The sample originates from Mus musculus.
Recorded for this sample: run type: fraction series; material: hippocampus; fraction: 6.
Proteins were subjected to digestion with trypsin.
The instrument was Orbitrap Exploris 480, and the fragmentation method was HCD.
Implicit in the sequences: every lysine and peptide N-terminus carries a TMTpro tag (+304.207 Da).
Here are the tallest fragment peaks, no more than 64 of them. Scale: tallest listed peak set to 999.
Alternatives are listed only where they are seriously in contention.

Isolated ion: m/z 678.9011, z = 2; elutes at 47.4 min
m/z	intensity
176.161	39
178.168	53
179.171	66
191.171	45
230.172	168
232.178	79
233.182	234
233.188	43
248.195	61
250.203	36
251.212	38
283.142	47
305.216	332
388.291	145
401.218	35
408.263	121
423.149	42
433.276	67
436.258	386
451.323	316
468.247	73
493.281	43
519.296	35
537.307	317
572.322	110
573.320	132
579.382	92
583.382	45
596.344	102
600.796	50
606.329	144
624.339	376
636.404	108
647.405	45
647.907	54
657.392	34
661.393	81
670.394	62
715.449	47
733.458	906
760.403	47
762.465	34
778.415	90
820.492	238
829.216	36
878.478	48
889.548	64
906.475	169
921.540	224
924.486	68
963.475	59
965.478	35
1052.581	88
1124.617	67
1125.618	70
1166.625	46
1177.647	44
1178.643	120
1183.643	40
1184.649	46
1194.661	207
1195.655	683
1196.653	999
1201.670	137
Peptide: MTSPGQK, 0.99
Formula: C46[13C]14H103N11[15N]4O17S
Calculated monoisotopic mass: 1355.7728 Da
Error: +10.9 ppm
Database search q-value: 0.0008
Protein: WD repeat-containing protein 43 (Wdr43, Q6ZQL4)
Fragment annotation: y1 451.323; y2 579.382; y3 636.404; y4 733.458; y5 820.492; y6 921.540; b1 436.258; b2 537.307; b3 624.339; b5 778.415; b6 906.475; y4-H2O 715.449; b2-H2O 519.296; b3-H2O 606.329; b5-H2O 760.403; a1 408.263; a3 596.344; a6 878.478; internal PGQ 283.142; intact tag 305.216